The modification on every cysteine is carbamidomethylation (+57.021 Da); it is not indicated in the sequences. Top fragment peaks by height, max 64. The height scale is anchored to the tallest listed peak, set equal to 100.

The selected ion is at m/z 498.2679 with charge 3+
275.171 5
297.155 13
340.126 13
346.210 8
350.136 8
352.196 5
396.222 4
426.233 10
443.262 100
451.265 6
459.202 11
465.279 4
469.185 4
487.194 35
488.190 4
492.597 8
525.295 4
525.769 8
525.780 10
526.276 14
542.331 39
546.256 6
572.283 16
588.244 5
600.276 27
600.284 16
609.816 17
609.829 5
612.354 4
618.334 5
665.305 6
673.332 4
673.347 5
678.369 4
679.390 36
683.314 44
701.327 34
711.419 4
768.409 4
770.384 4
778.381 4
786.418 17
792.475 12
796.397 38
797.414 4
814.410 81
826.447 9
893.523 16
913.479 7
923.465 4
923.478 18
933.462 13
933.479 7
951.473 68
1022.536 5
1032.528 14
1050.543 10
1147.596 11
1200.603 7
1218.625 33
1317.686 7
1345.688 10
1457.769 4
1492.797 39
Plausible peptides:
- HSDFITLHVPAQK: 99%
Formula: C68H105N19O19 | Calculated monoisotopic mass: 1491.7834 Da | Precursor mass error: -1.0 ppm | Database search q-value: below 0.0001 | Neutral mass: 1491.782 Da | Order not shown by the fragments: S2-D3, Q12-K13
Fragment ions: 275.17 y2+ | 297.16 internal PAQ | 340.13 b3+ | 346.21 y3+ | 350.14 internal SDF | 352.20 internal TLH | 396.22 internal VPAQ | 426.23 y4-NH3+ | 443.26 y4+ | 451.27 internal TLHV | 459.20 a4+ | 465.28 internal ITLH | 469.19 b4-H2O+ | 487.19 b4+ | 492.60 precursor-NH3+++ | 525.77 b9++ | 542.33 y5+ | 572.28 a5+ | 600.28 b5+ | 609.82 b11++ | 673.33 a6+ | 678.37 y12++ | 679.39 y6+ | 683.31 b6-H2O+ | 701.33 b6+ | 786.42 a7+ | 792.48 y7+ | 796.40 b7-H2O+ | 814.41 b7+ | 893.52 y8+ | 923.48 a8+ | 933.46 b8-H2O+ | 951.47 b8+ | 1022.54 a9+ | 1032.53 b9-H2O+ | 1050.54 b9+ | 1147.60 b10+ | 1200.60 b11-H2O+ | 1218.63 b11+ | 1492.80 precursor+

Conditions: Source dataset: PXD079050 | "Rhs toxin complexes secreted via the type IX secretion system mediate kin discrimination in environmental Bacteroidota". The sample was sourced from Chryseobacterium nematophagum. The sample: material: culture supernatant (secreted proteins); time: overnight culture; extract: TCA precipitation. Digestion enzyme: trypsin. Spectrometer: timsTOF HT.